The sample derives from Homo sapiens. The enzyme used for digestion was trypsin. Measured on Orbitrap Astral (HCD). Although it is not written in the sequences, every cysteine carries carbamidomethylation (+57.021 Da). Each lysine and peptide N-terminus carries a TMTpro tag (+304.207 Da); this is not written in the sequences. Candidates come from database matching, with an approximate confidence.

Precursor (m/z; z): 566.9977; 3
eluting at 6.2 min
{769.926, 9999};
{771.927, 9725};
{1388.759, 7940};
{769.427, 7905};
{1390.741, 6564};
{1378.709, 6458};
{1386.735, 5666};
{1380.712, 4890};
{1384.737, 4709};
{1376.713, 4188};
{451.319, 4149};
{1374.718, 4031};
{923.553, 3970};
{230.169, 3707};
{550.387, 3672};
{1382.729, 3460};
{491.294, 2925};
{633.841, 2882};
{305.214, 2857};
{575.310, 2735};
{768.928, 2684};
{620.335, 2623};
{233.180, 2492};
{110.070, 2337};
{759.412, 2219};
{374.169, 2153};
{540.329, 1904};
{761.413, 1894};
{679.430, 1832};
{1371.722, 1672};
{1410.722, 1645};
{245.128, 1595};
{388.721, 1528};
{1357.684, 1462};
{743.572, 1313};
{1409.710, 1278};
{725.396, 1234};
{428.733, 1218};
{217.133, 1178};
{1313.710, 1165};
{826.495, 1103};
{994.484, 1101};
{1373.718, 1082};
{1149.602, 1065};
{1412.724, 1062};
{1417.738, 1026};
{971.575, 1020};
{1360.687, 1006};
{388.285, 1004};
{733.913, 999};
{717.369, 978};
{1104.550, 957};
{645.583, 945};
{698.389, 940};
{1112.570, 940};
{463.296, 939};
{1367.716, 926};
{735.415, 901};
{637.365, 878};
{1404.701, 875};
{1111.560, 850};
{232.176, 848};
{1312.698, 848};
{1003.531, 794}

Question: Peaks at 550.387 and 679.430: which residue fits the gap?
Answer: The gap equals 129.043 and corresponds to glutamate (E), which has a residue mass of 129.043.

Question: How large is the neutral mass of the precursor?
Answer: A neutral mass of 1697.971 Da follows from (m/z − 1.00728) × 3.

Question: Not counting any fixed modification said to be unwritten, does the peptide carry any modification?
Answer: No, none.

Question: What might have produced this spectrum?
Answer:
1. WERPFEVK, confident

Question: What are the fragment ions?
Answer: 451.319 = y_1 +K, 550.387 = y_2 +V, 679.430 = y_3 +E, 826.495 = y_4 +F, 923.553 = y_5 +P, 540.329 = y_6++ +R, 491.294 = b_1 +W, 620.335 = b_2 +E, 388.721 = b_3++ +R, 1149.602 = b_6 +PFE, 759.412 = b_3-NH3, 428.733 = b_4-NH3++, 1003.531 = b_5-NH3, 463.296 = a_1, 374.169 = int(PFE), 305.214 = whole tag